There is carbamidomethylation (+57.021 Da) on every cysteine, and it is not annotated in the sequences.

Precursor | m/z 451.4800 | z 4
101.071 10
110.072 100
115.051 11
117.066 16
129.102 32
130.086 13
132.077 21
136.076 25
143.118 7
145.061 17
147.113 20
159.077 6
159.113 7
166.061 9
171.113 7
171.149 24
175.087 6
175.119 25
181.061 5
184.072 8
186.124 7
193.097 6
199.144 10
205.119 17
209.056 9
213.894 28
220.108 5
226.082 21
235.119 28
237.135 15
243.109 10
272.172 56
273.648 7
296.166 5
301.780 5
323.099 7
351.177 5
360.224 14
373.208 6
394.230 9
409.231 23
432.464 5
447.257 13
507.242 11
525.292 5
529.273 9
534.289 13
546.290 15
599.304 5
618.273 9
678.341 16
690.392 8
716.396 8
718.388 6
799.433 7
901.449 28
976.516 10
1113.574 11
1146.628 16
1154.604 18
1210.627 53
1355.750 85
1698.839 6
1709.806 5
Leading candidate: NQNVHPHLM[Oxidation]GLHHPR 0.98
Error: +0.1 ppm | Backbone bonds with an ion: 9 of 14 | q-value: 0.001
Matched peaks: 110.072 is imm. H; 272.172 is y2; 1210.627 is y10; 175.119 is y1; 409.231 is y3; 226.082 is b2-NH3; 205.119 is y3²⁺; 1146.628 is y10-CH4SO; 546.290 is y4; 1113.574 is y9; 976.516 is y8; 243.109 is b2; 101.071 is imm. Q; 716.396 is y6; 799.433 is y7-CH4SO; 273.648 is y4²⁺; 351.177 is internal NVH

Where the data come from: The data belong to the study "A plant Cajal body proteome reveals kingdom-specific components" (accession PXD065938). The material is from Nicotiana benthamiana. Sample details: material: leaf; extract: streptavidin-enriched biotinylated proteins; treatment: biotin labelling; method: Q Exactive HF, top7; pooled peak list. Cleavage enzyme: trypsin. Charge deconvolution was applied to those fragments whose charge was readable.